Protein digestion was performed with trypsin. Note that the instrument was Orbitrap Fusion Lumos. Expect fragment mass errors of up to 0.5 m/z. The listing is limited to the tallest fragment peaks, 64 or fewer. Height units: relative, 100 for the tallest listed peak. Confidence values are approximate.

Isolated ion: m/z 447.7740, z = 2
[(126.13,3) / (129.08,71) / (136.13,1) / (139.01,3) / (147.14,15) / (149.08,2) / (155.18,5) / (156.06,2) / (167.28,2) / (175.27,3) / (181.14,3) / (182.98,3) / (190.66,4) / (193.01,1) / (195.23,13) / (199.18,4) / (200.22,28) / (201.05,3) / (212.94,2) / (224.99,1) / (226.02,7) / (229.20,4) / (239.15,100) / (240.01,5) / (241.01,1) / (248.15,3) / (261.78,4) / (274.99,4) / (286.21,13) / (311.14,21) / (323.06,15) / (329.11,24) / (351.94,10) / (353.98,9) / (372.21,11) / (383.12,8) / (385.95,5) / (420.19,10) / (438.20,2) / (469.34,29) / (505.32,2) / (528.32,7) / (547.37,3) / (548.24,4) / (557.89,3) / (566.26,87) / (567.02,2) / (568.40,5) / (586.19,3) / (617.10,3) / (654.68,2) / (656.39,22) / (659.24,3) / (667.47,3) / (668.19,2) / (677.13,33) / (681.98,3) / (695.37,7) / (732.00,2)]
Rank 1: AKEPPPKK [firm, 98%]
Molecular formula: C41H71N11O11 | Calculated mass: 893.5335 Da | Precursor error: -0.0 ppm | Explained intensity: 46% | Residues the ladder does not order: A1-K2, P6-K7
Matched peaks: {"y1": 147.14, "y3": 372.21, "y4": 469.34, "y5": 566.26, "y6": 695.37, "b2": 200.22, "b3": 329.11, "y1-H2O": 129.08, "b2-NH3": 182.98, "b3-H2O": 311.14, "b5-H2O": 505.32}